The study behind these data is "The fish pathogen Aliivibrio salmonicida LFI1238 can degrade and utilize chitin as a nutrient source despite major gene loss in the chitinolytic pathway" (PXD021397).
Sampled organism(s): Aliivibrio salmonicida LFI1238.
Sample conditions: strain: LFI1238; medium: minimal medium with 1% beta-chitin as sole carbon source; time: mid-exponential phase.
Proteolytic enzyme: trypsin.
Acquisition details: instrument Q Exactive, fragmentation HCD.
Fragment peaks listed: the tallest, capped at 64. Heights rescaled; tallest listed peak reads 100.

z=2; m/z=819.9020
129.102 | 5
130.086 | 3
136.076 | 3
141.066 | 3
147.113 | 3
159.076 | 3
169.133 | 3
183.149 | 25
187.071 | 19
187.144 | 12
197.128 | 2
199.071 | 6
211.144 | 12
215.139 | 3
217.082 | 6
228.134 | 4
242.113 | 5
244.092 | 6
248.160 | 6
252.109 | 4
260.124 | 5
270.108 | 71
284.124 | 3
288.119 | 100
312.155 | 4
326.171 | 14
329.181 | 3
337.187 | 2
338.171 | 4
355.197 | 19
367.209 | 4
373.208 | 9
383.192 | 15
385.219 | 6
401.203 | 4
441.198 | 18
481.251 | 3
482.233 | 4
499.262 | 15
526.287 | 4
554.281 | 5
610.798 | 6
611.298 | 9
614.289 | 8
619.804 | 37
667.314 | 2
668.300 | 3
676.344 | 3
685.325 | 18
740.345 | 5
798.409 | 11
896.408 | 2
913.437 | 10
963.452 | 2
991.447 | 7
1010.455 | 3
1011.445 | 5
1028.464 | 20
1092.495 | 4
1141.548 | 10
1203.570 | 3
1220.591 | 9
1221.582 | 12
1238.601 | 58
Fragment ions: 147.113 = y1+; 248.160 = y2+; 385.219 = y3+; 499.262 = y4+; 614.289 = y5+; 685.325 = y6+; 798.409 = y7+; 913.437 = y8+; 1028.464 = y9+; 1141.548 = y10+; 1238.601 = y11+; 619.804 = y11++; 676.344 = y12++; 187.071 = b2+; 288.119 = b3+; 401.203 = b4+; 129.102 = y1-H2O+; 130.086 = y1-NH3+; 367.209 = y3-H2O+; 481.251 = y4-H2O+; 482.233 = y4-NH3+; 667.314 = y6-H2O+; 668.300 = y6-NH3+; 896.408 = y8-NH3+; 1010.455 = y9-H2O+; 1011.445 = y9-NH3+; 1220.591 = y11-H2O+; 1221.582 = y11-NH3+; 610.798 = y11-H2O++; 270.108 = b3-H2O+; 383.192 = b4-H2O+; 159.076 = a2+; 260.124 = a3+; 373.208 = a4+; 183.149 = internal-LP-CO; 187.144 = internal-TL-CO; 197.128 = internal-TL-H2O; 199.071 = internal-DT-H2O; 211.144 = internal-LP; 215.139 = internal-TL; 217.082 = internal-DT; 252.109 = internal-NH; 326.171 = internal-PLD; 441.198 = internal-PLDD; 554.281 = internal-PLDDI; 611.298 = y11-H2O++ isotope
Leading candidate: ADTLPLDDIADNHTK
Reliability: 99%
Alternative assignments: nothing close
Modifications: none
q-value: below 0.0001
From protein: Iron(III) ABC transporter, periplasmic iron-compound-binding protein (fbpA, B6EL20)
Organism: Aliivibrio salmonicida
Observed mass: 1637.789 Da
Residues whose order the peaks leave open: A1-D2